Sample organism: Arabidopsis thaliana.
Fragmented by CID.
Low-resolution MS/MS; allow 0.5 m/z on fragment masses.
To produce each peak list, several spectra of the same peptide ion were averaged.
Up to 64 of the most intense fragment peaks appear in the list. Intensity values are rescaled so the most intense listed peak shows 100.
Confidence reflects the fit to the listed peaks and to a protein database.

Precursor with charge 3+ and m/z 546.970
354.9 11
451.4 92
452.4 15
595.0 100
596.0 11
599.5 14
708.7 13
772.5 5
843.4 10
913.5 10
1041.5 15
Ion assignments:
mz,ion
451.4,y1
913.5,b6
1041.5,b7
595.0,b8²⁺
708.7,y3-H2O
Top hit: [iTRAQ8plex]-FGMMAAQFK[iTRAQ8plex] 0.99
PTMs: an iTRAQ 8-plex tag on the N-terminus and an iTRAQ 8-plex tag on K9
Chemical formula: C61[13C]14H119N17[15N]2O17S2
Share of listed intensity explained: 78%
Backbone bonds with an ion: 3 of 8
Residues whose order the peaks leave open: F1-A6